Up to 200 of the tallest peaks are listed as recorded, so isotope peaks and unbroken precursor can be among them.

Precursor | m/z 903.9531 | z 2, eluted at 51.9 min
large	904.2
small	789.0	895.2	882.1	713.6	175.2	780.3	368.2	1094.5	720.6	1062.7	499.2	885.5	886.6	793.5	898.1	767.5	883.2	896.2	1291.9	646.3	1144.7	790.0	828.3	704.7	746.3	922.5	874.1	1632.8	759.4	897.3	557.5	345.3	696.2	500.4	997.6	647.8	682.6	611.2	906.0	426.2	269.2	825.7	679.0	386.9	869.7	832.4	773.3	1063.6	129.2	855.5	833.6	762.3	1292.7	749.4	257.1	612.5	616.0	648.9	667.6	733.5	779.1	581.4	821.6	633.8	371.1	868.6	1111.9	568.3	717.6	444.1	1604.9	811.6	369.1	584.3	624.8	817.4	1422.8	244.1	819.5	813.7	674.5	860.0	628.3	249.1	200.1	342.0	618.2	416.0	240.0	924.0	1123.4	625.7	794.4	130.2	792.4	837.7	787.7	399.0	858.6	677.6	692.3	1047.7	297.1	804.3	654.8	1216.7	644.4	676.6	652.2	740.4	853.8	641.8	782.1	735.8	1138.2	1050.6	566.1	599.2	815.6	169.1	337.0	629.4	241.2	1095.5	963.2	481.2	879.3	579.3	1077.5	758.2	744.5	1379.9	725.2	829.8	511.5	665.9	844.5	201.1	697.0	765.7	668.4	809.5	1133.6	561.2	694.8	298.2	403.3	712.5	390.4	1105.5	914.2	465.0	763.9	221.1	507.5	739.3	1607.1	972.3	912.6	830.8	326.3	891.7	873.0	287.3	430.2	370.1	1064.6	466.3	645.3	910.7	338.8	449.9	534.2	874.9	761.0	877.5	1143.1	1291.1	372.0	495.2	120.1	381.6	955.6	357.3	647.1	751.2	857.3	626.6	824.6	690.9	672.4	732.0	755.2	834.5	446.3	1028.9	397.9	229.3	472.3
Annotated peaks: imm(F) at 120.1, y1 at 175.2, y3 at 345.3, b3 at 368.2, b3 iso1 at 369.1, y4-H2O at 426.2, b4-H2O at 481.2, b4 at 499.2, y5 at 557.5, y10++ at 581.4, b5-H2O at 628.3, b5 at 646.3, b5 iso1 at 647.1, b11++ at 682.6, y6 at 713.6, y12++ at 720.6, b13++ at 767.5, y13++ at 789.0, b6 at 793.5, b6 iso1 at 794.4, y8-NH3 at 868.6, y8 at 885.5, p-H2O++ at 895.2, b7 at 922.5, y9-NH3 at 997.6, b9 at 1094.5, b9 iso1 at 1095.5, y10-NH3 at 1144.7, b14 at 1632.8
What it could be:
#1 TEHMFFEGDRIVAVR (0.99)
Mods: none
Calculated mass: 1805.8883 Da
Observed mass: 1805.892 Da

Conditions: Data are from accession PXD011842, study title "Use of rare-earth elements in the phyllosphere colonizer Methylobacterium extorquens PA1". The analysed material came from Methylorubrum extorquens PA1. Experimental condition: strain: PA1; material: bacterial cells. The digestion used trypsin. How were the spectra acquired? On Orbitrap Fusion, using HCD. Low-resolution MS/MS; allow 0.5 m/z on fragment masses.